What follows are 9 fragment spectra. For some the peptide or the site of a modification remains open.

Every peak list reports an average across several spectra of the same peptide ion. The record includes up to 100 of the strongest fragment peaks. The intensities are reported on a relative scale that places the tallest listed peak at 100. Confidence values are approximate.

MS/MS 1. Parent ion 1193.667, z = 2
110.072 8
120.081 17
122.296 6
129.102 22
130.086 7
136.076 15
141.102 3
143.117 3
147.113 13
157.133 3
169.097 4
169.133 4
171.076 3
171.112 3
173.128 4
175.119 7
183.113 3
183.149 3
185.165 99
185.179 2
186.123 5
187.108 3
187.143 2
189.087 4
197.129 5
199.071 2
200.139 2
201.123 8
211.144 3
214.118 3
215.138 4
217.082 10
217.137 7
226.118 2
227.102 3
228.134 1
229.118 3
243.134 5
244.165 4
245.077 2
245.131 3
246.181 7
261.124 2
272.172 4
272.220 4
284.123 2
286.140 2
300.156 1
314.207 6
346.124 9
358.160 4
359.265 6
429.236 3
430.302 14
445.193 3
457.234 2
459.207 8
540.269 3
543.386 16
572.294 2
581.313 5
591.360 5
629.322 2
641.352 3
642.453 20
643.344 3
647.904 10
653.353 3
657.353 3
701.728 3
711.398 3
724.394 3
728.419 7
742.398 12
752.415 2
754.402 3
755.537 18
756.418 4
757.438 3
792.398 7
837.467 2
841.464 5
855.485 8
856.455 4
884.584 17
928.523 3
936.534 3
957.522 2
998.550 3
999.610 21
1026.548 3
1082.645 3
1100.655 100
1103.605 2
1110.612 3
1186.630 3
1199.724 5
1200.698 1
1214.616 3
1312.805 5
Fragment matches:
| m/z | ion |
|---|---|
| 147.113 | y1 |
| 246.181 | y2 |
| 359.265 | y3 |
| 430.302 | y4 |
| 543.386 | y5 |
| 642.453 | y6 |
| 755.537 | y7 |
| 884.584 | y8 |
| 999.610 | y9 |
| 1100.655 | y10 |
| 1199.724 | y11 |
| 1312.805 | y12 |
| 129.102 | y1-H2O |
| 130.086 | y1-NH3 |
| 1082.645 | y10-H2O |
| 591.360 | y11-H2O++ |
| 647.904 | y12-H2O++ |
| 314.207 | int LVT |
| 346.124 | int TDE |
| 358.160 | int DEL |
| 429.236 | int LVTD |
| 445.193 | int VTDE |
| 457.234 | int DELV |
| 459.207 | int TDEL |
Ranking:
- QAKDIM(ox)DAGKLVTDELVIALVK (confidence 99%)
Monoisotopic mass: 2385.3189 Da

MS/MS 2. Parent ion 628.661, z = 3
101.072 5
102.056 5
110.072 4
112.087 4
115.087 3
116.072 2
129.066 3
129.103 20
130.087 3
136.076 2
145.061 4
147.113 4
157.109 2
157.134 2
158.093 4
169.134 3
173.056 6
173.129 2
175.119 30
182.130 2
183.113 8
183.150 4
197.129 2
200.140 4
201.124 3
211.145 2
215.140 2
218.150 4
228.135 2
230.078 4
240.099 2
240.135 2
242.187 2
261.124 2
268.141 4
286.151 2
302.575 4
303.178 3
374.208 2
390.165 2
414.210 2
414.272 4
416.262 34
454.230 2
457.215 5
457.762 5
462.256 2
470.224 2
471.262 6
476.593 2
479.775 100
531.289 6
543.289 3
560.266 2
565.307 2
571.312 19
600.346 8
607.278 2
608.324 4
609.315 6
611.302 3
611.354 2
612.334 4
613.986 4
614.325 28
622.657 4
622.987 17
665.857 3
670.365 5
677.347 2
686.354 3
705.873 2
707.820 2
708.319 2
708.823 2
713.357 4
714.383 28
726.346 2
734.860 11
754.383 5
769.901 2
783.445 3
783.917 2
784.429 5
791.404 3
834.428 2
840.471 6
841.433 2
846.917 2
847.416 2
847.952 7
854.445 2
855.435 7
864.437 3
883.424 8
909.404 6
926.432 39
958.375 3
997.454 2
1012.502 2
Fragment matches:
| m/z | ion |
|---|---|
| 175.119 | y1 |
| 303.178 | y2 |
| 416.262 | y3 |
| 531.289 | y4 |
| 479.775 | y8++ |
| 609.315 | y11++ |
| 665.857 | y12++ |
| 714.383 | y13++ |
| 571.312 | y16+++ |
| 173.056 | b1 |
| 230.078 | b2 |
| 457.215 | b4 |
| 754.383 | b7 |
| 926.432 | b9 |
| 677.347 | b13++ |
| 734.860 | b14++ |
| 791.404 | b15++ |
| 855.435 | b16++ |
| 157.109 | y1-H2O |
| 158.093 | y1-NH3 |
| 286.151 | y2-NH3 |
| 670.365 | y5-NH3 |
| 783.445 | y6-NH3 |
| 840.471 | y7-NH3 |
| 471.262 | y8-NH3++ |
| 705.873 | y13-NH3++ |
| 783.917 | y14-NH3++ |
| 847.952 | y16-NH3++ |
| 909.404 | b9-NH3 |
| 726.346 | b14-NH3++ |
| 846.917 | b16-NH3++ |
| 145.061 | a1 |
| 622.657 | p-H2O+++ |
| 622.987 | p-NH3+++ |
| 129.066 | int GA |
| 173.129 | int IS-CO |
| 183.113 | int IS-H2O |
| 183.150 | int PI-CO |
| 201.124 | int IS |
| 211.145 | int PI |
| 470.224 | int PISGD |
| 101.072 | imm. Q |
| 102.056 | imm. E |
| 112.087 | imm. R-NH3 |
| 847.416 | b16-NH3++ M+1 |
Ranking:
- (carb)-EGARPISGDTGLRDIQR (confidence 99%)
Monoisotopic mass: 1882.9609 Da

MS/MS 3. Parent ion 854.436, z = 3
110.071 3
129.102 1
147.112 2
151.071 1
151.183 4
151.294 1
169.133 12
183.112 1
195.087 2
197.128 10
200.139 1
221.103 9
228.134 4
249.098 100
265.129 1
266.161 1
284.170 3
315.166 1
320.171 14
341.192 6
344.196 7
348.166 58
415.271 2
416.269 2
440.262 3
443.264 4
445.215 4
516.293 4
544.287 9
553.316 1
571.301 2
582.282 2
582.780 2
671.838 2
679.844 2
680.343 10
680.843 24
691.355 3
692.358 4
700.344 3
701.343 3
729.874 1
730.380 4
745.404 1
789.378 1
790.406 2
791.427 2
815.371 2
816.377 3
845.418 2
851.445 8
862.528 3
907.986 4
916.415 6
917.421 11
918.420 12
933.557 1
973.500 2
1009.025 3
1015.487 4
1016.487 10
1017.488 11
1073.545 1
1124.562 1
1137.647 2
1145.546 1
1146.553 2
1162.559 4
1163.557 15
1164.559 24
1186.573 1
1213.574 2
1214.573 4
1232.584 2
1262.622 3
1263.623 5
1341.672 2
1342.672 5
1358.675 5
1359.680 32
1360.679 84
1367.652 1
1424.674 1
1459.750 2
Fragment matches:
| m/z | ion |
|---|---|
| 416.269 | y4 |
| 553.316 | y5 |
| 862.528 | y8 |
| 933.557 | y9 |
| 1137.647 | y11 |
| 745.404 | y14++ |
| 851.445 | y16++ |
| 907.986 | y17++ |
| 973.500 | y18++ |
| 1009.025 | y19++ |
| 228.134 | b2 |
| 315.166 | b3 |
| 1424.674 | b13 |
| 1073.545 | b20++ |
| 200.139 | a2 |
| 110.071 | imm. H |
Ranking:
- INSTEAMLPDSQHGFAPVIHGIAR (confidence 90%)
Monoisotopic mass: 2560.2856 Da

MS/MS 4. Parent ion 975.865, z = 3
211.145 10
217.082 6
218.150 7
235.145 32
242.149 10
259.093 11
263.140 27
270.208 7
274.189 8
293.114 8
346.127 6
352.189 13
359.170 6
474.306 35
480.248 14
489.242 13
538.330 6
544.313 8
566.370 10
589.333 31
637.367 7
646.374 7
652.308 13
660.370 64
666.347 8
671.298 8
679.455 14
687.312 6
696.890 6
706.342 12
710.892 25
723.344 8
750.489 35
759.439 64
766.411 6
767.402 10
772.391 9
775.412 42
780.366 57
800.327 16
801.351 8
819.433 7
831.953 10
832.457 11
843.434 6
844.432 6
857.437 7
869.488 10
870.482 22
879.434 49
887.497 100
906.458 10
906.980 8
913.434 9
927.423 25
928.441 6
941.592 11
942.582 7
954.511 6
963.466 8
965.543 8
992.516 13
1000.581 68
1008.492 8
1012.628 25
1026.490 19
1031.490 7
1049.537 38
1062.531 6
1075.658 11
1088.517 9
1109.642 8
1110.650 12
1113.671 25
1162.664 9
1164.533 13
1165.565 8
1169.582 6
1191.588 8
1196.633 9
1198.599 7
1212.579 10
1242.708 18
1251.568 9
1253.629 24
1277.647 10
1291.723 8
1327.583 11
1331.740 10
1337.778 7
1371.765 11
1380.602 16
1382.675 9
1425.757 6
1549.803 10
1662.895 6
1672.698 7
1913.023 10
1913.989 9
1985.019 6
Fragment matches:
| m/z | ion |
|---|---|
| 274.189 | y2 |
| 474.306 | y4 |
| 589.333 | y5 |
| 660.370 | y6 |
| 759.439 | y7 |
| 887.497 | y8 |
| 1000.581 | y9 |
| 1113.671 | y10 |
| 1242.708 | y11 |
| 1371.765 | y12 |
| 1913.023 | y17 |
| 992.516 | y18++ |
| 263.140 | b2 |
| 544.313 | b5 |
| 942.582 | b8 |
| 1110.650 | b10 |
| 906.980 | b16++ |
| 869.488 | y8-H2O |
| 870.482 | y8-NH3 |
| 954.511 | b17-H2O++ |
| 235.145 | a2 |
| 346.127 | int SEE |
| 671.298 | int PDLSEE |
Ranking:
- YVPIAVK(cm)IAPDLSEEELIQVADSLVR (confidence 99%)
Monoisotopic mass: 2924.5747 Da

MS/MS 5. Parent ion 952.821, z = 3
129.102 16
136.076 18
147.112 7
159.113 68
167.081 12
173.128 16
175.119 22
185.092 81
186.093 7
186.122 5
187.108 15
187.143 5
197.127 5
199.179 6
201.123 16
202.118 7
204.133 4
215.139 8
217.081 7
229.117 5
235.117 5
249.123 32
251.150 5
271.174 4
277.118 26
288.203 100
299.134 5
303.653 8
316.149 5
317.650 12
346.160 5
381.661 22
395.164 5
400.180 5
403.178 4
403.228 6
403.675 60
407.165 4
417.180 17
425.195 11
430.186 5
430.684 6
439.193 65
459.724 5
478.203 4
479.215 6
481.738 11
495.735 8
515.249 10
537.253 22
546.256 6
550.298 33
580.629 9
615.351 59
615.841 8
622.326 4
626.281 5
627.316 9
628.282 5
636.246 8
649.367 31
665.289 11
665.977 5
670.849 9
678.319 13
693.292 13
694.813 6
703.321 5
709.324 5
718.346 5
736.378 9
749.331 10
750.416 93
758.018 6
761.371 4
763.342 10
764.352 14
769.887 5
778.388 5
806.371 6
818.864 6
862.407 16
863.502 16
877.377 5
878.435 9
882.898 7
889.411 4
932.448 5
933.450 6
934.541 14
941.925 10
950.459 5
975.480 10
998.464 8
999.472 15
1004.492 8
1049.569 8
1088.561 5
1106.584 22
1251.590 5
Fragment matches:
| m/z | ion |
|---|---|
| 175.119 | y1 |
| 288.203 | y2 |
| 403.228 | y3 |
| 202.118 | y3++ |
| 550.298 | y4 |
| 649.367 | y5 |
| 750.416 | y6 |
| 863.502 | y7 |
| 934.541 | y8 |
| 1049.569 | y9 |
| 1106.584 | y10 |
| 622.326 | y11++ |
| 670.849 | y12++ |
| 778.388 | y14++ |
| 271.174 | y2-NH3 |
| 1088.561 | y10-H2O |
| 769.887 | y14-NH3++ |
| 407.165 | int PHGD |
| 478.203 | int PHGDA |
Ranking:
- MEAPAVRVAKTM(ox)NTPHGDAITVFDLR (confidence 55%)
- M(ox)EAPAVRVAKTMNTPHGDAITVFDLR (confidence 40%)

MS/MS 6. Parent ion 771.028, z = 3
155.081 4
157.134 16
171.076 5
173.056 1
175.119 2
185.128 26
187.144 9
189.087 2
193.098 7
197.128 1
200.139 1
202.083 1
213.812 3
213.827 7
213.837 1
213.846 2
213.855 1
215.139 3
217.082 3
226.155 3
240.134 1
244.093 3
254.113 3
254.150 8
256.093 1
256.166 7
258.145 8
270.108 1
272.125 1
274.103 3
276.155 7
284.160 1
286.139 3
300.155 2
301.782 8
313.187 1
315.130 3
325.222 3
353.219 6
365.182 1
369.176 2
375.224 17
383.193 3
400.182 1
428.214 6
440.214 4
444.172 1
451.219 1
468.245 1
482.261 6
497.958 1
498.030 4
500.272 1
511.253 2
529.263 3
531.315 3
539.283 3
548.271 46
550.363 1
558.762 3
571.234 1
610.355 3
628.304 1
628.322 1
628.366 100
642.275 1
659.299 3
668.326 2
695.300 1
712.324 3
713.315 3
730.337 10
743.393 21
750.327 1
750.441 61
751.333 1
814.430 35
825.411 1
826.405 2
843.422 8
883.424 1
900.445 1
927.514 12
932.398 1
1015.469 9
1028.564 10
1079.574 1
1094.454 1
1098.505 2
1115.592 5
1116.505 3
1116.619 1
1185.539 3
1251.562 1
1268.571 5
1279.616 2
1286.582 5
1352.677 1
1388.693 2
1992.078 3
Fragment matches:
| m/z | ion |
|---|---|
| 276.155 | y2 |
| 375.224 | y3 |
| 531.315 | y5 |
| 628.366 | y6 |
| 743.393 | y7 |
| 814.430 | y8 |
| 927.514 | y9 |
| 1028.564 | y10 |
| 1115.592 | y11 |
| 185.128 | b2 |
| 256.166 | b3 |
| 313.187 | b4 |
| 428.214 | b5 |
| 529.263 | b6 |
| 730.337 | b8 |
| 843.422 | b9 |
| 900.445 | b10 |
| 1015.469 | b11 |
| 258.145 | y2-H2O |
| 610.355 | y6-H2O |
| 511.253 | b6-H2O |
| 712.324 | b8-H2O |
| 713.315 | b8-NH3 |
| 825.411 | b9-H2O |
| 883.424 | b10-NH3 |
| 1098.505 | b12-H3PO4 |
| 1185.539 | b13-H3PO4 |
| 1286.582 | b14-H3PO4 |
| 157.134 | a2 |
| 155.081 | int PG |
| 171.076 | int TS-H2O |
| 173.056 | int GD |
| 187.144 | int TL-CO |
| 189.087 | int TS |
| 197.128 | int TL-H2O |
| 202.083 | int SN |
| 215.139 | int TL |
| 217.082 | int DT |
| 244.093 | int AGD |
| 254.150 | int PGV |
| 256.093 | int GDT-H2O |
| 270.108 | int DPG |
| 274.103 | int GDT |
| 286.139 | int LGD |
| 300.155 | int LAD |
| 315.130 | int AAGD |
| 353.219 | int PGVV |
| 369.176 | int DPGV |
| 400.182 | int NLGD |
| 482.261 | int PGVVE |
Ranking:
- IAAGDTSNLGDT(ph)STLADPGVVEK (confidence 75%)
- IAAGDTSNLGDTS(ph)TLADPGVVEK (confidence 20%)

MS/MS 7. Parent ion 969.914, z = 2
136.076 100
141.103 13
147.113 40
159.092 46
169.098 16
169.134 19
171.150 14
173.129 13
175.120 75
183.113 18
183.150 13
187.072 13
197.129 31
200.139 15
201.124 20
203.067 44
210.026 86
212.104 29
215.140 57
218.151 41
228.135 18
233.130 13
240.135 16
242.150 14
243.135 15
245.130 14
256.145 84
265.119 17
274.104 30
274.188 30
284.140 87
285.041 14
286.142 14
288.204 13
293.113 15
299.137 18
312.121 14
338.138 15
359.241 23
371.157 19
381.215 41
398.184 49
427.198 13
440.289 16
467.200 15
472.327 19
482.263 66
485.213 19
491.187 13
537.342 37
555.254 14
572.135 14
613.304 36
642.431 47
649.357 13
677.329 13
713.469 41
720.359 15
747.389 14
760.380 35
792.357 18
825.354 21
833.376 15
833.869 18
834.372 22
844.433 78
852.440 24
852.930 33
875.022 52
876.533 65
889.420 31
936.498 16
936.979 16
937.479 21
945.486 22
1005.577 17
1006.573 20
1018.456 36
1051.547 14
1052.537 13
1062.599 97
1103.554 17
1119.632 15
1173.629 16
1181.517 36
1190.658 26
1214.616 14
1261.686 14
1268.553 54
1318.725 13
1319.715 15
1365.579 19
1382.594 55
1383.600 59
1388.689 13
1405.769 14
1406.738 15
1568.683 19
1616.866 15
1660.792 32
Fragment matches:
| m/z | ion |
|---|---|
| 147.113 | y1 |
| 218.151 | y2 |
| 381.215 | y3 |
| 482.263 | y4 |
| 613.304 | y5 |
| 760.380 | y6 |
| 889.420 | y7 |
| 1018.456 | y8 |
| 1181.517 | y9 |
| 1268.553 | y10 |
| 1382.594 | y11 |
| 1568.683 | y12 |
| 833.376 | y13++ |
| 203.067 | b2 |
| 274.104 | b3 |
| 371.157 | b4 |
| 200.139 | y2-H2O |
| 201.124 | y2-NH3 |
| 1365.579 | y11-NH3 |
| 398.184 | int PWN |
| 467.200 | int MTYA |
| 485.213 | int PWNS |
| 136.076 | imm. Y |
| 159.092 | imm. W |
| 833.869 | y13++ M+1 |
| 834.372 | y13++ M+2 |
| 1383.600 | y11 M+1 |
Ranking:
- SDAPWNSYEEFMTYAK (confidence 99%)
Monoisotopic mass: 1937.8142 Da

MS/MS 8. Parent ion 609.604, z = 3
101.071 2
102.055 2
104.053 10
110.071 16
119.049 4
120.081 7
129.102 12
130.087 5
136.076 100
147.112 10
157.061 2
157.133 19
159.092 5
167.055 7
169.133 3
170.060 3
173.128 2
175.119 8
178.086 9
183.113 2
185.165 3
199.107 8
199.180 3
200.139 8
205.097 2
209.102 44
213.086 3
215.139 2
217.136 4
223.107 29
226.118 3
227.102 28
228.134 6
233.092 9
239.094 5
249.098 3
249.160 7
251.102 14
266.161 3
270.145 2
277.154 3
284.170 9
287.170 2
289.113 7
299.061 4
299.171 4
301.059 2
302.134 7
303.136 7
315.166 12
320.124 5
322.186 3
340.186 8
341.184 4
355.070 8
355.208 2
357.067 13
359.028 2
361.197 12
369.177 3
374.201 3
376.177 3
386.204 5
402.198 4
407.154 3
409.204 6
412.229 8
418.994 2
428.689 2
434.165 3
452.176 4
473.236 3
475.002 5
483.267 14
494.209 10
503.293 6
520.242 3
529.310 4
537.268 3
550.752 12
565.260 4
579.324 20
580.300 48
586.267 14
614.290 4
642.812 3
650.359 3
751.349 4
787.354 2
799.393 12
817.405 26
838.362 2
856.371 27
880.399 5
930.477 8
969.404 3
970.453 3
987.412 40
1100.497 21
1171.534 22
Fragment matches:
| m/z | ion |
|---|---|
| 147.112 | y1 |
| 284.170 | y2 |
| 355.208 | y3 |
| 412.229 | y4 |
| 483.267 | y5 |
| 787.354 | y8 |
| 251.102 | b2 |
| 452.176 | b4 |
| 565.260 | b5 |
| 129.102 | y1-H2O |
| 130.087 | y1-NH3 |
| 266.161 | y2-H2O |
| 233.092 | b2-H2O |
| 320.124 | b3-H2O |
| 434.165 | b4-H2O |
| 223.107 | a2 |
| 537.268 | a5 |
| 289.113 | int SSN |
| 299.171 | int NIA |
| 315.166 | int SNI |
| 386.204 | int SNIA |
| 402.198 | int SSNI |
| 104.053 | imm. M |
| 110.071 | imm. H |
| 136.076 | imm. Y |
Ranking:
- YSSNIALMCGSGC(cam)AGAHK (confidence 99%)
Monoisotopic mass: 1825.7910 Da

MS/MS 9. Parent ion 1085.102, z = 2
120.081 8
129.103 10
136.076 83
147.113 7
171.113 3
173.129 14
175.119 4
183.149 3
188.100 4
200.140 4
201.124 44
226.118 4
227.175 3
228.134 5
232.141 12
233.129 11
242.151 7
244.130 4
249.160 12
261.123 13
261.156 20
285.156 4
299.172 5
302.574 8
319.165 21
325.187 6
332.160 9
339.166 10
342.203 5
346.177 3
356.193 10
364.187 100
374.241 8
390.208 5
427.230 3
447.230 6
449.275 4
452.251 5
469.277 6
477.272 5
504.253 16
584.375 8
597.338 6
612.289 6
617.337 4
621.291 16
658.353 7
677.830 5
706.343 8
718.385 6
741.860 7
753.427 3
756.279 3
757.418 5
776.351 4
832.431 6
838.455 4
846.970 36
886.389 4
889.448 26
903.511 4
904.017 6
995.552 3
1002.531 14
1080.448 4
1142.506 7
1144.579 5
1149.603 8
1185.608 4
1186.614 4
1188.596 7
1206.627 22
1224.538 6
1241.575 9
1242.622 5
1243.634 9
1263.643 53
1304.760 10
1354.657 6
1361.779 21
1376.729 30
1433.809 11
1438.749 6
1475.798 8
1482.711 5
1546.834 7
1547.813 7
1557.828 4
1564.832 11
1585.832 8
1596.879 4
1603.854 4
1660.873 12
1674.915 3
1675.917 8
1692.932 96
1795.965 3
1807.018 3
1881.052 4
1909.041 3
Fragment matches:
| m/z | ion |
|---|---|
| 147.113 | y1 |
| 261.156 | y2 |
| 374.241 | y3 |
| 584.375 | y5 |
| 995.552 | y8 |
| 1304.760 | y11 |
| 1361.779 | y12 |
| 1692.932 | y15 |
| 846.970 | y15++ |
| 903.511 | y16++ |
| 201.124 | b2 |
| 364.187 | b3 |
| 477.272 | b4 |
| 1438.749 | b13 |
| 1585.832 | b14 |
| 1795.965 | b16 |
| 1909.041 | b17 |
| 129.103 | y1-H2O |
| 244.130 | y2-NH3 |
| 1674.915 | y15-H2O |
| 1675.917 | y15-NH3 |
| 838.455 | y15-NH3++ |
| 346.177 | b3-H2O |
| 173.129 | a2 |
| 449.275 | a4 |
| 1557.828 | a14 |
| 1881.052 | a17 |
| 200.140 | int LN-CO |
| 226.118 | int AGP |
| 227.175 | int LL |
| 228.134 | int LN |
| 233.129 | int PY-CO |
| 261.123 | int PY |
| 325.187 | int AGPV |
| 332.160 | int PYA |
| 120.081 | imm. F |
| 136.076 | imm. Y |
| 904.017 | y16++ M+1 |
Ranking:
- SLYIPYAGPVLLEFPLLNK with a sodium ion in place of a proton (+21.982 Da) (unlocalised) (confidence 99%)

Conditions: Material from Escherichia coli was analysed. Peptides were fragmented with HCD.